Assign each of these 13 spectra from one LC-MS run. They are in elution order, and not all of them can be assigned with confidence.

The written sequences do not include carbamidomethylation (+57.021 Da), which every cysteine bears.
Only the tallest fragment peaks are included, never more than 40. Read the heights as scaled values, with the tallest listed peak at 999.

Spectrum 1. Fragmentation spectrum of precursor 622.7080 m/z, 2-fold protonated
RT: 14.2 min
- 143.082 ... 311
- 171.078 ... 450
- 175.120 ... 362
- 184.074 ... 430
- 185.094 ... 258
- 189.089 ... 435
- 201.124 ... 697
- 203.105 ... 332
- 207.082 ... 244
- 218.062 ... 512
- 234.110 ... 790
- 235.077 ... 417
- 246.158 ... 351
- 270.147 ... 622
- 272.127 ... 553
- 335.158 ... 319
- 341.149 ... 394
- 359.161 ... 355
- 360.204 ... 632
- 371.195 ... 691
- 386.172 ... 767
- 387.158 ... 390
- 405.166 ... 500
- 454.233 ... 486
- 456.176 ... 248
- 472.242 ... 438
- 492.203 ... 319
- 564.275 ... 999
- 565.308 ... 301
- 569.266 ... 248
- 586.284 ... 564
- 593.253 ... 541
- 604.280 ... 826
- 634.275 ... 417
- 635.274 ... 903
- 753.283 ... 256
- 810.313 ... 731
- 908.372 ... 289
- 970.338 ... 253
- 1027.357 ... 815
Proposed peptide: GCGCGCGGCGSR - firm
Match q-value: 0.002
Neutral mass: 1243.401 Da
Identified fragments: [(175.12, "y1"), (218.06, "b2"), (593.25, "y6"), (753.28, "y7"), (810.31, "y8"), (970.34, "y9"), (1027.36, "y10")]

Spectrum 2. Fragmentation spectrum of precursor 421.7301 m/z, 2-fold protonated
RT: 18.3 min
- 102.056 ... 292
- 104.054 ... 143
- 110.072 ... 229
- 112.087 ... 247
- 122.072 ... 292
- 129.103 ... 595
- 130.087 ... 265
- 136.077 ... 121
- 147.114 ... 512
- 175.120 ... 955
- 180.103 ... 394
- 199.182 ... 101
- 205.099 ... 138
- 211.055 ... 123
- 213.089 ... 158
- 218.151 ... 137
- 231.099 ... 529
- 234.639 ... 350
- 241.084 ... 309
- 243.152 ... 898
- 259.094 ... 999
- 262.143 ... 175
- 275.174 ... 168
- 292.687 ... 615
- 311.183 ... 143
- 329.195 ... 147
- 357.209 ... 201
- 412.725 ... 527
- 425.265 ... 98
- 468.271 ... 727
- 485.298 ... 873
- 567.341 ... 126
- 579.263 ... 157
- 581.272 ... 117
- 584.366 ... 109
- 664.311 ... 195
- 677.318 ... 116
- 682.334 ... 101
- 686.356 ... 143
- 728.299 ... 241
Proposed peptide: EEVPGRR - tentative
Neutral mass: 841.446 Da
Identified fragments: [(102.06, "a1"), (112.09, "imm. R-NH3"), (175.12, "y1"), (231.10, "a2"), (234.64, "y4-NH3²⁺"), (241.08, "b2-H2O"), (243.15, "y4²⁺"), (259.09, "b2"), (292.69, "y5²⁺"), (311.18, "int(PGR)"), (357.21, "y6²⁺"), (412.73, "prec-H2O²⁺"), (468.27, "y4-NH3"), (485.30, "y4"), (567.34, "y5-NH3"), (584.37, "y5")]

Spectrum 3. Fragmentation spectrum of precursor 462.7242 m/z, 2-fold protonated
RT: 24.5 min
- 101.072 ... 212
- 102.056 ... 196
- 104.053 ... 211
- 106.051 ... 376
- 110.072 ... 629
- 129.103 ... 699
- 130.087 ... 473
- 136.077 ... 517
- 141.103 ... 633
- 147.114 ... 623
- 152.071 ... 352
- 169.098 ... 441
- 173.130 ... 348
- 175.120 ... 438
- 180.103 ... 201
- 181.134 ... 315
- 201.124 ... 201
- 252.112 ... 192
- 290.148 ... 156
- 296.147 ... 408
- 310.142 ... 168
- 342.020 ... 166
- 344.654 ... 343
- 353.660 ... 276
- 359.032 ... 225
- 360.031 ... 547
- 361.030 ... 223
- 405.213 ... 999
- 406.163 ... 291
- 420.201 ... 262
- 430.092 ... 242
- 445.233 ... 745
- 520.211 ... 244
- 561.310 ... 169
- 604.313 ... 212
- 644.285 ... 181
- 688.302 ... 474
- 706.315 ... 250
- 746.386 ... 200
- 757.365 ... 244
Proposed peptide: MHHNVSIS - fair
Neutral mass: 923.434 Da
Identified fragments: [(104.05, "imm. M"), (106.05, "y1"), (110.07, "imm. H"), (201.12, "y2-H2O"), (310.14, "b5²⁺"), (344.65, "b6-H2O²⁺"), (353.66, "b6²⁺"), (406.16, "b3"), (520.21, "b4"), (688.30, "b6-H2O"), (706.32, "b6")]

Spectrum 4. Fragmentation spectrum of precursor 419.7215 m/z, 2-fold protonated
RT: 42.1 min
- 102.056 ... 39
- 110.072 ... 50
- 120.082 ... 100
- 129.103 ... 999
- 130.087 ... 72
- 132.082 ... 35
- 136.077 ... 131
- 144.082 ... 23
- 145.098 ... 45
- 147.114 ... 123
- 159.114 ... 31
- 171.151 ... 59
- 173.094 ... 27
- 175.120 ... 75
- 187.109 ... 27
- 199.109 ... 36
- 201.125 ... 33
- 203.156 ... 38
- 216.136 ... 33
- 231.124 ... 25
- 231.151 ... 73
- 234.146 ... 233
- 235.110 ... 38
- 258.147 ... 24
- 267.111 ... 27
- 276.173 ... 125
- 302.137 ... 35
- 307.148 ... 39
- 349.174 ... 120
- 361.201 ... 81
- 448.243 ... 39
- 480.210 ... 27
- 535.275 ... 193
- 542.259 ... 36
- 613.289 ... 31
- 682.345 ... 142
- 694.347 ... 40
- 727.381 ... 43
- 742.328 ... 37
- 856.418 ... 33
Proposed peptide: unidentified
Neutral mass: 837.428 Da

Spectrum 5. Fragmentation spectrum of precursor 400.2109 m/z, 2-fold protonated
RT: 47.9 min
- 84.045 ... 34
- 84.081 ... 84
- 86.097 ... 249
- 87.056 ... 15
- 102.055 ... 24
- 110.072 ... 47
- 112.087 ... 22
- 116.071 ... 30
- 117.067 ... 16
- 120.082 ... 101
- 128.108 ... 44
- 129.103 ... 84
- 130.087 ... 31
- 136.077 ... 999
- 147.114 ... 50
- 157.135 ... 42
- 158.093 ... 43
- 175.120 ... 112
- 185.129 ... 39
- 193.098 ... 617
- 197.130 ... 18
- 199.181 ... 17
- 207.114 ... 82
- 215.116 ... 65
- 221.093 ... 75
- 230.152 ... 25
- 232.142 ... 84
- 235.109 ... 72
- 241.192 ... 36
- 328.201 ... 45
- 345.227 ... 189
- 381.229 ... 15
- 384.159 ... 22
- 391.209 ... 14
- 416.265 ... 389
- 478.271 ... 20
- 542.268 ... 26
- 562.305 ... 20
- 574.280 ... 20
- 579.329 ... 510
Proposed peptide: GYYAIGR - good
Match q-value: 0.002
Neutral mass: 798.407 Da
Identified fragments: [(86.10, "imm. L/I"), (112.09, "imm. R-NH3"), (136.08, "imm. Y"), (157.14, "int(AI-CO)"), (158.09, "y1-NH3"), (175.12, "y1"), (185.13, "int(AI)"), (193.10, "a2"), (207.11, "int(YA-CO)"), (215.12, "y2-NH3"), (221.09, "b2"), (232.14, "y2"), (235.11, "int(YA)"), (328.20, "y3-NH3"), (345.23, "y3"), (384.16, "b3"), (391.21, "prec-H2O²⁺"), (416.27, "y4"), (562.31, "y5-NH3"), (579.33, "y5")]

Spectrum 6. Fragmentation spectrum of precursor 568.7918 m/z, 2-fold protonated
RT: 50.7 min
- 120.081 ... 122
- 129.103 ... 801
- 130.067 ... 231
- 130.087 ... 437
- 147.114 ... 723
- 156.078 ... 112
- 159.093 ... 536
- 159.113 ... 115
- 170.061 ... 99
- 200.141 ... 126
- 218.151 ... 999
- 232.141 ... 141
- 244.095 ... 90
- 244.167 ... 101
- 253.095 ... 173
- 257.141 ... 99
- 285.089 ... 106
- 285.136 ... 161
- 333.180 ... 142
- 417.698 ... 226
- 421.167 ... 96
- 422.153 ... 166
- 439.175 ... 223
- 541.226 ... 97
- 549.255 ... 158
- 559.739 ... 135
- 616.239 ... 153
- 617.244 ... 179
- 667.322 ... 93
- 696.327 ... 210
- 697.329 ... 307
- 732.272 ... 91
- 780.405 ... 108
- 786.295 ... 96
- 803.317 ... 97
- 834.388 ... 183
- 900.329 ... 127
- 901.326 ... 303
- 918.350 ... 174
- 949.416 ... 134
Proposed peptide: GGEILTYNNR - fair
Neutral mass: 1135.569 Da
Identified fragments: [(244.10, "b3"), (667.32, "y5"), (780.41, "y6")]

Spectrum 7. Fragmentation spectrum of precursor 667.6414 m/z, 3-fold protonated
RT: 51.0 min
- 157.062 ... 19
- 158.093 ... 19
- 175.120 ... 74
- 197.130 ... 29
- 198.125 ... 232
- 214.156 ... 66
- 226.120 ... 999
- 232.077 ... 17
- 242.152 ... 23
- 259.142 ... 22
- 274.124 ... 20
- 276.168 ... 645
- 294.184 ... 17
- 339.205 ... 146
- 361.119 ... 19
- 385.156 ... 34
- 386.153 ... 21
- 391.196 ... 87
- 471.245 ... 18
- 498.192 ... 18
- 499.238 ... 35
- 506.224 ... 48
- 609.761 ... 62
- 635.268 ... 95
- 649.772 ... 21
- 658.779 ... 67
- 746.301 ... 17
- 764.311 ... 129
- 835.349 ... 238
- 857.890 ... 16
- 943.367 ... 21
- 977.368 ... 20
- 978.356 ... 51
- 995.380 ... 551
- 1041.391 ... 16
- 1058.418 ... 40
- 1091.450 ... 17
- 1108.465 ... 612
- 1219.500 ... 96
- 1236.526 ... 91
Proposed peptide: no peptide assigned
Neutral mass: 1999.902 Da

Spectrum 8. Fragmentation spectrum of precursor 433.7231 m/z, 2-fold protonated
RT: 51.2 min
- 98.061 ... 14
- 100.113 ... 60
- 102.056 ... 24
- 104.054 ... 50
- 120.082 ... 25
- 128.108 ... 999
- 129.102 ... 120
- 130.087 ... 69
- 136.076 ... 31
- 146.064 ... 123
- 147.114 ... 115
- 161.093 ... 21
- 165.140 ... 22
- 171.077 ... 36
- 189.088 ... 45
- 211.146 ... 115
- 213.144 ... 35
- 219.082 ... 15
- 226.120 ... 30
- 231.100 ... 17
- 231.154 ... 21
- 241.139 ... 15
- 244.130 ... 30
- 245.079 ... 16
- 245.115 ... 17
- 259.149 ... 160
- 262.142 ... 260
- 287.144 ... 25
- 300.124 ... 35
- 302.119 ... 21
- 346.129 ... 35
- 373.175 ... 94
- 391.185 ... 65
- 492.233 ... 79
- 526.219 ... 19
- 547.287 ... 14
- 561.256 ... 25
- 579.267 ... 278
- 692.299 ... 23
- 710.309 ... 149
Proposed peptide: not identified
Neutral mass: 865.432 Da

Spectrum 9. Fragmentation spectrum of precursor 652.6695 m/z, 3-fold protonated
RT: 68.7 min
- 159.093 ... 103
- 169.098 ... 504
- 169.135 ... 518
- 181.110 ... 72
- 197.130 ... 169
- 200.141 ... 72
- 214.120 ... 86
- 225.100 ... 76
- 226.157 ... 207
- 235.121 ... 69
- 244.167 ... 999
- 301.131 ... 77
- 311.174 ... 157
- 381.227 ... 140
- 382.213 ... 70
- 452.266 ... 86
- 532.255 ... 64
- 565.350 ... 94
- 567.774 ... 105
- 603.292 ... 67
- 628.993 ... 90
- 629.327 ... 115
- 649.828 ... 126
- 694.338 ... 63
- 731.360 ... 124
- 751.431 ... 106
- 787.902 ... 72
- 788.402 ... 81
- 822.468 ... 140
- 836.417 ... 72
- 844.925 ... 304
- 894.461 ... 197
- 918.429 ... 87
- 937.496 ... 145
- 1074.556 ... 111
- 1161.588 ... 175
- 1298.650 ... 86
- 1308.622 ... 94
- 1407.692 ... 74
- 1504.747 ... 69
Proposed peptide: NDKFQKMIEDAAIASFK - speculative
Neutral mass: 1954.987 Da
Identified fragments: [(567.77, "b9²⁺"), (788.40, "b14²⁺"), (1504.75, "b13")]

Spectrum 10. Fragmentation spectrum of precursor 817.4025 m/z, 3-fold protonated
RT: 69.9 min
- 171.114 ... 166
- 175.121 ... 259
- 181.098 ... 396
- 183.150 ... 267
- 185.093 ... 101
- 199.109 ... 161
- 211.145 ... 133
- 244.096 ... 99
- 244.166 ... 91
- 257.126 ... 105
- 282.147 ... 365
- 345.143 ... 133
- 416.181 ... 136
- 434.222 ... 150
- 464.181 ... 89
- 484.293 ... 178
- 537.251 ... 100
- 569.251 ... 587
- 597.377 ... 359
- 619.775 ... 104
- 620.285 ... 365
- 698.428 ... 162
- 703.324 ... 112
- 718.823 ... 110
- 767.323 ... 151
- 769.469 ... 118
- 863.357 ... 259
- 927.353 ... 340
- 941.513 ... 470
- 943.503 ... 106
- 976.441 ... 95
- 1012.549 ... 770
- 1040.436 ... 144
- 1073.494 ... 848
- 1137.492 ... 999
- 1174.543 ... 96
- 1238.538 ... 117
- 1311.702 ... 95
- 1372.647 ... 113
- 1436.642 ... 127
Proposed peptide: no peptide assigned
Neutral mass: 2449.186 Da
A peptide near this m/z would explain some peaks: KVNAAITAGDAPTTPLCM(+15.99)GECVR (3+), giving y1 175.12, y3 434.22, y5 620.29, y7 927.35, b11 1012.55, y8 1040.44, y9 1137.49, y10 1238.54, y12 1436.64

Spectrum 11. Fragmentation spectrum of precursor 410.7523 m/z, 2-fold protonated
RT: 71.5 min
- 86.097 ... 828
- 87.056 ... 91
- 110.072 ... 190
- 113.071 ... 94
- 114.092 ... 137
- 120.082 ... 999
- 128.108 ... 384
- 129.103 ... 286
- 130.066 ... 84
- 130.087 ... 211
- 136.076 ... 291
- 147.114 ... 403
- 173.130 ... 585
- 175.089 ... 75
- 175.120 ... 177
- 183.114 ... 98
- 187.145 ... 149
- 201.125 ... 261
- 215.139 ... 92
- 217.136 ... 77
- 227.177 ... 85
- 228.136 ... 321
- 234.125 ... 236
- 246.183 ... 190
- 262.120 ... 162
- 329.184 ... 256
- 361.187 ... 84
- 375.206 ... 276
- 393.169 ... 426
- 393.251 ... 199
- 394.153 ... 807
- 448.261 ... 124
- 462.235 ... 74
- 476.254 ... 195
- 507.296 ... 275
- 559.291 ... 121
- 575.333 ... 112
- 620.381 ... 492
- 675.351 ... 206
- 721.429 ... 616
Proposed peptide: VTLNFVK - firm
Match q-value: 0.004
Neutral mass: 819.490 Da
Identified fragments: [(86.10, "imm. L/I"), (87.06, "imm. N"), (120.08, "imm. F"), (129.10, "y1-H2O"), (130.09, "y1-NH3"), (147.11, "y1"), (173.13, "a2"), (183.11, "b2-H2O"), (187.15, "int(TL-CO)"), (201.13, "b2"), (215.14, "int(TL)"), (228.14, "int(LN)"), (234.13, "int(NF-CO)"), (246.18, "y2"), (262.12, "int(NF)"), (329.18, "int(TLN)"), (361.19, "int(NFV)"), (375.21, "int(LNF)"), (393.25, "y3"), (476.25, "int(TLNF)"), (507.30, "y4"), (620.38, "y5"), (721.43, "y6")]

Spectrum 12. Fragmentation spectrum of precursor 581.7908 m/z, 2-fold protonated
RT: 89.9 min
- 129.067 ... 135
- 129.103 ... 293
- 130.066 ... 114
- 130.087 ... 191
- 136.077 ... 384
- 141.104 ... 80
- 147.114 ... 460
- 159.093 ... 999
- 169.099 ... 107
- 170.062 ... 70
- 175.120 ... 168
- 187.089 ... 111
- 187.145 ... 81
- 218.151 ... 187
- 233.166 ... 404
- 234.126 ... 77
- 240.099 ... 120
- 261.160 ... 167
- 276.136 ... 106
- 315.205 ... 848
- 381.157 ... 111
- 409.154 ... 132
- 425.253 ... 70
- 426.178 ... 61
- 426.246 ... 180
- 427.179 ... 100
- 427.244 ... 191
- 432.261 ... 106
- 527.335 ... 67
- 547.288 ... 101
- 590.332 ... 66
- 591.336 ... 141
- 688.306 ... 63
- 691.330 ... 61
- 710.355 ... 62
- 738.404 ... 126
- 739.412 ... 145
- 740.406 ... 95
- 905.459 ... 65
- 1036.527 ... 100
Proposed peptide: unknown
Neutral mass: 1161.567 Da

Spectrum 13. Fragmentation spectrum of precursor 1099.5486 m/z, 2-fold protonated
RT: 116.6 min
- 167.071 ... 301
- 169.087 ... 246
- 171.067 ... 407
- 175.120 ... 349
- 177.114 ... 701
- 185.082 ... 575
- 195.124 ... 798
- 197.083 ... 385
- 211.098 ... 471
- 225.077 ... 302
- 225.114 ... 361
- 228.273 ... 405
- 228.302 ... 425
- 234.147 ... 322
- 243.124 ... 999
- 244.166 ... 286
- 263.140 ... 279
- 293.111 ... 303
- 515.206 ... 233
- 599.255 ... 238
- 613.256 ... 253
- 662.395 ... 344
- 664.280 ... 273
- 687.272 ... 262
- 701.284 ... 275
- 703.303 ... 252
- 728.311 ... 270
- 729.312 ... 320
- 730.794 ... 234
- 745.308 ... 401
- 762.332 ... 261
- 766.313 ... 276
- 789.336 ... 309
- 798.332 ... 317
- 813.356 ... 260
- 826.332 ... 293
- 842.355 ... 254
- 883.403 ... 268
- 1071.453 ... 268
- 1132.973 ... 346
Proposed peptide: unassigned
Neutral mass: 2197.083 Da

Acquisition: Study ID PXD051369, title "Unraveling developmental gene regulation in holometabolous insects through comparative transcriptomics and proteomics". Sample organism: Bombyx mori. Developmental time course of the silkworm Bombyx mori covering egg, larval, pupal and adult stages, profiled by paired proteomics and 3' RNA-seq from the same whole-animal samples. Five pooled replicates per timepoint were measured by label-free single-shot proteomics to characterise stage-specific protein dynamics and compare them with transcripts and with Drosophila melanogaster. Sample conditions: material: whole animal; time: egg, freshly laid (white); stage: egg. The protease used was trypsin. The instrument was Orbitrap Exploris 480, and the fragmentation method was HCD.